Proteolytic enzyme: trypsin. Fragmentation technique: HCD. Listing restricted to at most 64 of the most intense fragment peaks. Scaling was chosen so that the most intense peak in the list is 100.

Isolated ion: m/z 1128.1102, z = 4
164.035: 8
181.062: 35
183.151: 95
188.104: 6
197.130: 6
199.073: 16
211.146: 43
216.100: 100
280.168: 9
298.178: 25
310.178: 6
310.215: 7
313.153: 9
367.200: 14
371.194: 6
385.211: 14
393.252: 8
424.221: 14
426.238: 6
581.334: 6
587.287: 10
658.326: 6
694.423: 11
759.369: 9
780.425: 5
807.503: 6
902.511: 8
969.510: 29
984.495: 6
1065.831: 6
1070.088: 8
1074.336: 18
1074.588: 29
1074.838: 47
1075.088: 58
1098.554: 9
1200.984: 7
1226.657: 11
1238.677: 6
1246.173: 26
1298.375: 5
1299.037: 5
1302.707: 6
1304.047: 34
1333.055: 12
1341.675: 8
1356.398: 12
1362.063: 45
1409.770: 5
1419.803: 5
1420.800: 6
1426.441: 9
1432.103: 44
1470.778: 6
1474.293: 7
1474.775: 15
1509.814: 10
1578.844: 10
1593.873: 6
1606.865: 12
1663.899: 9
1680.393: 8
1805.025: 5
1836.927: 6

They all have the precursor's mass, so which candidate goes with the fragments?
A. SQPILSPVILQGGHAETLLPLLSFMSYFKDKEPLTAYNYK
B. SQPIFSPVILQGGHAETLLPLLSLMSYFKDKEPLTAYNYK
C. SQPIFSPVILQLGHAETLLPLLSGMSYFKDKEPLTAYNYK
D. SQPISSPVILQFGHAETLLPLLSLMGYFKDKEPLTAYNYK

Choose D, SQPISSPVILQFGHAETLLPLLSLMGYFKDKEPLTAYNYK. b and y ions matched: 15 for A, 15 for B, 15 for C and 28 for D.

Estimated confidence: 99%
Identified fragments:
- 183.151: internal PI-CO
- 188.104: a2+
- 197.130: internal PV
- 199.073: b2-NH3+
- 211.146: internal PI
- 216.100: b2+
- 280.168: internal PIS-H2O
- 298.178: internal PIS
- 310.178: y2+
- 310.215: internal PVI
- 313.153: b3+
- 371.194: internal SSPV
- 385.211: internal PISS
- 424.221: y3+
- 426.238: b4+
- 581.334: internal PISSPV
- 587.287: y4+
- 658.326: y5+
- 759.369: y6+
- 969.510: y8+
- 984.495: y16++
- 1074.336: y38++++
- 1074.588: y38++++ isotope
- 1074.838: y38++++ 2nd isotope
- 1075.088: y38++++ 3rd isotope
- 1098.554: y9+
- 1200.984: y31+++
- 1226.657: y10+
- 1238.677: y32+++
- 1246.173: y21++
- 1302.707: y22++
- 1304.047: y34+++
- 1333.055: y35+++
- 1341.675: y11+
- 1362.063: y36+++
- 1409.770: y24++
- 1432.103: y38+++
- 1474.293: y25++
- 1474.775: y39+++
- 1509.814: y26++
- 1606.865: y28++
- 1680.393: y29++
- 1836.927: y15+